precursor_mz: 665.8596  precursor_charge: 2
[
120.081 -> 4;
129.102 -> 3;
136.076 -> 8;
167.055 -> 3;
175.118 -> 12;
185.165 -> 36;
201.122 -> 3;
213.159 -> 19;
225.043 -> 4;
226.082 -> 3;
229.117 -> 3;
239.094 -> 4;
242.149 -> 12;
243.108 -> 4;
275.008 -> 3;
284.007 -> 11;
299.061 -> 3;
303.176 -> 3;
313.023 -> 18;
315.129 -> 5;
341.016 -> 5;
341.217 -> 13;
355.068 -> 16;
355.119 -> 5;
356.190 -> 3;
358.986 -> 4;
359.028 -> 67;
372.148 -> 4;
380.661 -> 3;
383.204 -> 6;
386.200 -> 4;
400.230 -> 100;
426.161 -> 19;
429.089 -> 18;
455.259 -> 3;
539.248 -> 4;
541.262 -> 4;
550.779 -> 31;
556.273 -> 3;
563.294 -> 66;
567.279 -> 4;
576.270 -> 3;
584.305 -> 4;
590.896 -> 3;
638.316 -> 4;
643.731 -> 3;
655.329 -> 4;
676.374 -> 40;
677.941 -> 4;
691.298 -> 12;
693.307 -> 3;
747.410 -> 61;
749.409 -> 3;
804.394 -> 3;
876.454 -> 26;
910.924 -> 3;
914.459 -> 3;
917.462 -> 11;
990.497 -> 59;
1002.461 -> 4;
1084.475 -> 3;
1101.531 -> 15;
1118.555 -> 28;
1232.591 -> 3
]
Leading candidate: VLQNEALYPQR 0.99
PTMs: none
Chemical formula: C59H95N17O18
Explained intensity: 68%
Backbone bonds with an ion: 9 of 10
Taxon: Homo sapiens
Residues the ladder does not order: V1-L2
Interpreted peaks: 136.076 = Imm-Y; 175.118 = y1; 185.165 = a2; 213.159 = b2; 242.149 = int. LQ; 243.108 = int. QN; 303.176 = y2; 315.129 = int. NEA; 341.217 = b3; 356.190 = int. LQN; 372.148 = int. QNE; 383.204 = y3-17; 400.230 = y3; 455.259 = b4; 550.779 = y9-18^2+; 563.294 = y4; 567.279 = b5-17; 584.305 = b5; 638.316 = b6-17; 676.374 = y5; 747.410 = y6; 876.454 = y7; 914.459 = b8-17; 990.497 = y8; 1101.531 = y9-17; 1118.555 = y9

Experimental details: The sample derives from Homo sapiens. Fragmented using HCD.